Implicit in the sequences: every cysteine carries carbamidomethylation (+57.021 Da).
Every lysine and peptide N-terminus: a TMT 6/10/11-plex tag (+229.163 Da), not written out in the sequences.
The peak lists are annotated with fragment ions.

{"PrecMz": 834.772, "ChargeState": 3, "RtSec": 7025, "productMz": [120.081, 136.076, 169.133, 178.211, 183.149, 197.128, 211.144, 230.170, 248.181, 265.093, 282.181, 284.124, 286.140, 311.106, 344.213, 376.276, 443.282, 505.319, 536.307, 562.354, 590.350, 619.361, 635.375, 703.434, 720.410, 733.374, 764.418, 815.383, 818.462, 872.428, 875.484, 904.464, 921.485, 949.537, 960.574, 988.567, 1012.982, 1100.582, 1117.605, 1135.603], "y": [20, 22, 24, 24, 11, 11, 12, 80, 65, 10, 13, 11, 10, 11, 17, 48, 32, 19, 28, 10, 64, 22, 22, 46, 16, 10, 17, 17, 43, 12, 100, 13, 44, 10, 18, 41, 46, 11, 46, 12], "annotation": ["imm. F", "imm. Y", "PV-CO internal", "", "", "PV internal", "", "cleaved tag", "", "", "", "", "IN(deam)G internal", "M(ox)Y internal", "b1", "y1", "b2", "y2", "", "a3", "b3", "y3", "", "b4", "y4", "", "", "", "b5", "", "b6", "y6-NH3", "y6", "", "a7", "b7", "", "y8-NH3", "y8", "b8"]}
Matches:
1) NVFIN(deam)GIM(ox)YSPVSNTNEK (prob. 99%)
Modifications: deamidation on N5 and oxidation on M8 | Calculated monoisotopic mass: 2501.2878 Da | Explained intensity: 72% | Bonds covered: 14 of 17 | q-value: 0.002 | Protein's organism: Felis catus | Observed mass: 2501.294 Da | Order not fixed by the main ion series: Y9-S10, P11-V12, S13-N14

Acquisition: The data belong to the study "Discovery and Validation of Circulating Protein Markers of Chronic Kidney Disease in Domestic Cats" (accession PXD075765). The sample derives from Felis catus. Proteolytic enzyme: trypsin. Acquired on Orbitrap Fusion Lumos.